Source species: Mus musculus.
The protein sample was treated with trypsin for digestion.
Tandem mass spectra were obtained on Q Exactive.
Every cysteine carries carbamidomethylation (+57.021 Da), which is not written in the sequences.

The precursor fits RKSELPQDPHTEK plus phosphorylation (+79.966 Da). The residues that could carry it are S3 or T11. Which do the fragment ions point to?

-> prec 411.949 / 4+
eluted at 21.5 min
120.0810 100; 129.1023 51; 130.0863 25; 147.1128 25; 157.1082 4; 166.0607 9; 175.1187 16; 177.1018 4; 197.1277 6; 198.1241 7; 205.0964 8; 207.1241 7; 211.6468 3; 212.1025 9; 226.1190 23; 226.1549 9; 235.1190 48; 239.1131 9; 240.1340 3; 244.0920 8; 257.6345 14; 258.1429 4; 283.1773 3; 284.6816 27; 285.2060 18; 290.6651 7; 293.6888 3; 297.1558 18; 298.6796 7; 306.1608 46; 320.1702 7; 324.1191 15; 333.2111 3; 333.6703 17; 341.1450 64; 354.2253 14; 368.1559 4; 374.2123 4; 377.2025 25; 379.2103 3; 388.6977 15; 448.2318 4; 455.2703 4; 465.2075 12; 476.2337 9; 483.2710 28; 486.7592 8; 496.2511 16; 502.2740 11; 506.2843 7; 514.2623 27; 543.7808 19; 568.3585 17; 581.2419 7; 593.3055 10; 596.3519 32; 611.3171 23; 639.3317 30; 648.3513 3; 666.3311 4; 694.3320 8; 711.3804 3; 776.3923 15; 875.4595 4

Fits S3, not T11: y5++ at 306.1608, y3 at 377.2025 and y4 at 514.2623. Modified at S3: RKS[Phospho]ELPQDPHTEK.

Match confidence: 99%
Peak identities: y1-H2O (129.1023) | y1-NH3 (130.0863) | y1 (147.1128) | y4++ (257.6345) | y2-H2O (258.1429) | b2 (285.2060) | y5-H2O++ (297.1558) | b5-H3PO4++ (298.6796) | y5++ (306.1608) | internal-PQD (341.1450) | b3-H3PO4 (354.2253) | internal-HTE (368.1559) | y3 (377.2025) | internal-PHTE (465.2075) | y8++ (476.2337) | b4-H3PO4 (483.2710) | y4-H2O (496.2511) | y4 (514.2623) | b4 (581.2419) | y5-H2O (593.3055) | b5-H3PO4 (596.3519) | y5 (611.3171) | a5 (666.3311) | b5 (694.3320)